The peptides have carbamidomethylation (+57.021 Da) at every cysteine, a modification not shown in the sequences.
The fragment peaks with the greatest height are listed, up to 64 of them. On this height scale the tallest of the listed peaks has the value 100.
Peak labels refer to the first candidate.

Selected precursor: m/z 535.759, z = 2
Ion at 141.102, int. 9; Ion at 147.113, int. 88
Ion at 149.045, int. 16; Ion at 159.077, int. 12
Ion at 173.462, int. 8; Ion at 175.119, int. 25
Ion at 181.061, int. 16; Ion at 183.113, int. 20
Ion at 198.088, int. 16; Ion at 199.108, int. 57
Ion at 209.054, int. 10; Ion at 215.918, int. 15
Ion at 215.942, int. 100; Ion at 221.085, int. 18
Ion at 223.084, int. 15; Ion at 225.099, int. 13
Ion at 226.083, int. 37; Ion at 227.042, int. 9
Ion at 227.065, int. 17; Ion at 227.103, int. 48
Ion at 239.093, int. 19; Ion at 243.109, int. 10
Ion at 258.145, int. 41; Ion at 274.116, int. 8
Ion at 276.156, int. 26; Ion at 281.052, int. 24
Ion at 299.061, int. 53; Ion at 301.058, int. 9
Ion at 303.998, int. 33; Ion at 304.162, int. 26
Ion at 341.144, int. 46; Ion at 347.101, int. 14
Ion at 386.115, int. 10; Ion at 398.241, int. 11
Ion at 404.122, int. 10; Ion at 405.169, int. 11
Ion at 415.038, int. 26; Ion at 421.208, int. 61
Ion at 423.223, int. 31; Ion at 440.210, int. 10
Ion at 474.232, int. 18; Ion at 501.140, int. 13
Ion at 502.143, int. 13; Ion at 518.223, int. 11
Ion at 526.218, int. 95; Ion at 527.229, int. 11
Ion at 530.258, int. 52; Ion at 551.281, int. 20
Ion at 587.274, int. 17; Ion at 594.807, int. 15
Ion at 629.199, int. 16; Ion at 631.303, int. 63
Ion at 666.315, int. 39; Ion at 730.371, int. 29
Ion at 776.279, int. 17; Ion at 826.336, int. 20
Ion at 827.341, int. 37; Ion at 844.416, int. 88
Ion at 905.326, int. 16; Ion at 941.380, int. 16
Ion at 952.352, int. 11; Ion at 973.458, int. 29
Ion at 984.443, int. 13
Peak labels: 175.119 (y1), 199.108 (a2), 227.103 (b2), 304.162 (y2), 341.144 (b3), 440.210 (b4), 530.258 (y4), 631.303 (y5), 730.371 (y6), 844.416 (y7), 973.458 (y8)
Sequences that fit:
  PENVTPEER (99%)
Chemical formula: C44H71N13O18
Share of listed intensity explained: 28%
Bonds covered: 7 of 8
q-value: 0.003
Protein match: Serpin A3-8 (SERPINA3-8, A6QPQ2)
Residues: 27-35
Species: Bos taurus
Precursor neutral mass: 1069.503 Da
Peptide ends: one end was not made by the enzyme
Order not shown by the fragments: P6-E7

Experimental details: organism=Bos taurus. Sample conditions: material: testes parenchyma. Digestion was done with trypsin. MS2 spectra: HCD, acquired on Q Exactive.